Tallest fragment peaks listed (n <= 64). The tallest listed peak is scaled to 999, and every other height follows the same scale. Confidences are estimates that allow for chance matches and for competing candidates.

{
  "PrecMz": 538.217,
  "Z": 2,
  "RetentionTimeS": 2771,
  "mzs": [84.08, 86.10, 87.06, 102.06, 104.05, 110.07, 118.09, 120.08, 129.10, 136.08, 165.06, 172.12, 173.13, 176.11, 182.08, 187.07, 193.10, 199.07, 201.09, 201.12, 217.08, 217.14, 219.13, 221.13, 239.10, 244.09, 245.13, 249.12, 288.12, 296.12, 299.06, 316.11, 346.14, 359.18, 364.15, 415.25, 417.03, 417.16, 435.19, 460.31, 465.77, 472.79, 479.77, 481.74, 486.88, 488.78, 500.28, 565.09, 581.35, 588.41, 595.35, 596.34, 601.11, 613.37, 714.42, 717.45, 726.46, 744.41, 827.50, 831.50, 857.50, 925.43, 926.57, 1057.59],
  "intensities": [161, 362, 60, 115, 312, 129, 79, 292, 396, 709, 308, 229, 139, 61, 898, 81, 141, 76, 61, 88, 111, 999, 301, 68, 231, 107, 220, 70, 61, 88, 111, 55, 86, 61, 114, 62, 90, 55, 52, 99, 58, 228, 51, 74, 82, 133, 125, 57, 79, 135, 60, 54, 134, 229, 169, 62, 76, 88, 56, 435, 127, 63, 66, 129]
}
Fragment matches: y_1+ +Y 182.08; y_2+ +G 239.10; y_3+ +G 296.12; b_2+ +FT 249.12; b_3+ +D 364.15; b_4+ +A 435.19; b_3-H2O+ 346.14; a_2+ 221.13; internal EGG 244.09; internal TDA 288.12; internal DAE 316.11; internal TDAE 417.16; Imm-E 102.06; Imm-F 120.08; Imm-Y 136.08
Proposed sequence: FTDAESEGGY, 0.99
PTMs: none
Theoretical neutral mass: 1074.4142 Da
Matched intensity: 29%
Protein match: Regulator of microtubule dynamics protein 3 (RMDN3, Q96TC7)
Location: 167-176
Observed mass: 1074.419 Da

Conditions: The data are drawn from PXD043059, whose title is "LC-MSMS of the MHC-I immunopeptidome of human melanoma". Source species: Homo sapiens. Sample details: extract: MHC class I immunoprecipitated peptides. No protease step here; the peptides were measured undigested. MS instrument: orbitrap.